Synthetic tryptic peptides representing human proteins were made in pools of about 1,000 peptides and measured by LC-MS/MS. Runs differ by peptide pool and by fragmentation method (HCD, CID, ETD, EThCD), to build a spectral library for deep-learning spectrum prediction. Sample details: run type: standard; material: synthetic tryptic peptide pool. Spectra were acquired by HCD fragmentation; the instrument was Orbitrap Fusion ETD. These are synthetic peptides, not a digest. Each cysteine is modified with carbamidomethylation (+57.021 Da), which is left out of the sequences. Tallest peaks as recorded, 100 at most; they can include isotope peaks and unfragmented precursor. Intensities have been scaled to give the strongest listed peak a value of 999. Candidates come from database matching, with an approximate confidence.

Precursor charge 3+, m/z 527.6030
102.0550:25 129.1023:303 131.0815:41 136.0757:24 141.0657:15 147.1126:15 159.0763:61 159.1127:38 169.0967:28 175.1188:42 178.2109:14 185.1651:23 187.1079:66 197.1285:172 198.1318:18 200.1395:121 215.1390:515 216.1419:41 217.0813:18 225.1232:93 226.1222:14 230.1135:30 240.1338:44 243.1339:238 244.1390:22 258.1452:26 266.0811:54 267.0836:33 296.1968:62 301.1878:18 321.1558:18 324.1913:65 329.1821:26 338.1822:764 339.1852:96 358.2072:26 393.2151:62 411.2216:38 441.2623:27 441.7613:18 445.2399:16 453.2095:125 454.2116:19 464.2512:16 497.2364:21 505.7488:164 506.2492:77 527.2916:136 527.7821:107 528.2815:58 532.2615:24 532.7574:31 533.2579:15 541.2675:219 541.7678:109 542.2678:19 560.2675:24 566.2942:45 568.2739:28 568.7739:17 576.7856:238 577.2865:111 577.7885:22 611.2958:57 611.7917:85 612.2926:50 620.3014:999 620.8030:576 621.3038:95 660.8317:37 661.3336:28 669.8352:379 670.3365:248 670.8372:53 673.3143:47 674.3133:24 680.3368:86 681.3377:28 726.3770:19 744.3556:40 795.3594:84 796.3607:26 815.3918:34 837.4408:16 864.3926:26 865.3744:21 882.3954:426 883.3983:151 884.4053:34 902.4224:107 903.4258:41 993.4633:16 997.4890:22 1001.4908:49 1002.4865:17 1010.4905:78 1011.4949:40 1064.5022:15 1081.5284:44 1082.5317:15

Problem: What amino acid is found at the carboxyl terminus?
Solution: Arginine (R)

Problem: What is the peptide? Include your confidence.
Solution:
  ELVSAAKSDNLDYR, 0.99

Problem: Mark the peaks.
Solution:
y1	175.12
y2	338.18
y3	453.21
y4	566.29
y5	680.34
y6	795.36
y7	882.40
y8	1010.49
y8^2	505.75
y9	1081.53
y9^2	541.27
y10^2	576.79
y11^2	620.30
y12^2	669.84
y13^2	726.38
b2	243.13
y2-NH3	321.16
y7-H2O	864.39
y7-NH3	865.37
y8-NH3	993.46
y8-NH3^2	497.24
y9-NH3	1064.50
y9-H2O^2	532.26
y9-NH3^2	532.76
y10-NH3^2	568.27
y11-H2O^2	611.30
y11-NH3^2	611.79
y12-H2O^2	660.83
b2-H2O	225.12
b3-H2O	324.19
b4-H2O	411.22
b10-H2O	997.49
a1	102.06
a2	215.14
internal SA-CO	131.08
internal SA-H2O	141.07
internal SA	159.08
internal VS-CO	159.11
internal VS-H2O	169.10
internal VS	187.11
internal AK	200.14
internal SAA	230.11
internal VSA-H2O	240.13
internal VSA	258.15
internal VSAA	329.18
internal SAAK	358.21
imm. Y	136.08
a2 M+1	216.14
b2-H2O M+1	226.12
b2 M+1	244.14
y2 M+1	339.19
y3 M+1	454.21
y8^2 M+1	506.25
y9-NH3^2 M+1	533.26
y9^2 M+1	541.77
y9^2 M+2	542.27
y10-NH3^2 M+1	568.77
y10^2 M+1	577.29
y10^2 M+2	577.79
y11-NH3^2 M+1	612.29
y11^2 M+1	620.80
y11^2 M+2	621.30
y12-H2O^2 M+1	661.33
y12^2 M+1	670.34
y12^2 M+2	670.84
y5 M+1	681.34
y6 M+1	796.36
y7 M+1	883.40
y7 M+2	884.41
y8 M+1	1011.49
y9 M+1	1082.53

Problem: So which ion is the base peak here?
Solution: At m/z 620.3014: y11^2, corresponding to the last 11 residues (SAAKSDNLDYR), charge 2+.

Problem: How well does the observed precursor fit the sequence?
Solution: The theoretical m/z is 527.6020, which gives an error of +1.9 ppm.